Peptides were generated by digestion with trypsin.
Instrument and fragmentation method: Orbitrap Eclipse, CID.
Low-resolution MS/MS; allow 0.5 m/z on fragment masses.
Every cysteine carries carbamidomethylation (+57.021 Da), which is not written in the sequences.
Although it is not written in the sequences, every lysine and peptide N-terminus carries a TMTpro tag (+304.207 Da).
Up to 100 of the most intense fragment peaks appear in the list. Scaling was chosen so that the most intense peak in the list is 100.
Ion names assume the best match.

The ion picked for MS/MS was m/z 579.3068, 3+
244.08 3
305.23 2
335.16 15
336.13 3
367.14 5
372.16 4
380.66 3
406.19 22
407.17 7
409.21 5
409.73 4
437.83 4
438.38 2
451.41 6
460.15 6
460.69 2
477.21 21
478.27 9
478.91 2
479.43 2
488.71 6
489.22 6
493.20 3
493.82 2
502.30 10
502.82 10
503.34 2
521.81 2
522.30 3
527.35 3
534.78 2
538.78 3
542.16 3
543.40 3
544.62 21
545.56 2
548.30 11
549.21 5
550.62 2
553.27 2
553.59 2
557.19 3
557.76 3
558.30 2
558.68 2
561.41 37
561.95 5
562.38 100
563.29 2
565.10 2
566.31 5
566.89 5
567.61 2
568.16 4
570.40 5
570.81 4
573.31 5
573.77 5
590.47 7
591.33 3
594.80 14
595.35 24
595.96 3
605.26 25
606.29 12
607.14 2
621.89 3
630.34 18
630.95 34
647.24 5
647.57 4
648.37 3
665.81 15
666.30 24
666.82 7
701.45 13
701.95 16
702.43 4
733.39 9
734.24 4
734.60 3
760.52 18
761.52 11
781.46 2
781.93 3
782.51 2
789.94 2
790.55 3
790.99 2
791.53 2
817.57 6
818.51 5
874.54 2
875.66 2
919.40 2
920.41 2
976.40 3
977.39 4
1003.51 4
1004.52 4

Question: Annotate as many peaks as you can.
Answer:
335.16  y2 +CR
406.19  y3 +A
477.21  y4 +A
548.30  y5 +A
605.26  y6 +G
733.39  y7 +Q
367.14  y7(2+)
919.40  y9 +GE
976.40  y10 +G
488.71  y10(2+)
590.47  b3 +ATI
760.52  b5 +GI
817.57  b6 +G
874.54  b7 +G
1003.51  b8 +E
502.30  b8(2+)
594.80  b10(2+) +QG
666.30  b12(2+) +AA
701.45  b13(2+) +A
562.38  a3
630.34  y13(2+) or b11(2+)
407.17  y3 M+1
478.27  y4 M+1
549.21  y5 M+1
591.33  b3 M+1
606.29  y6 M+1
734.24  y7 M+1
761.52  b5 M+1

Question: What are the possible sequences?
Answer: ATIGIGGEQGAAACR
Posterior probability: 99%
Could also be: n/a

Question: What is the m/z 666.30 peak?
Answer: The ion observed at m/z 666.30 is b12(2+). It represents the first 12 residues (ATIGIGGEQGAA), charge 2+.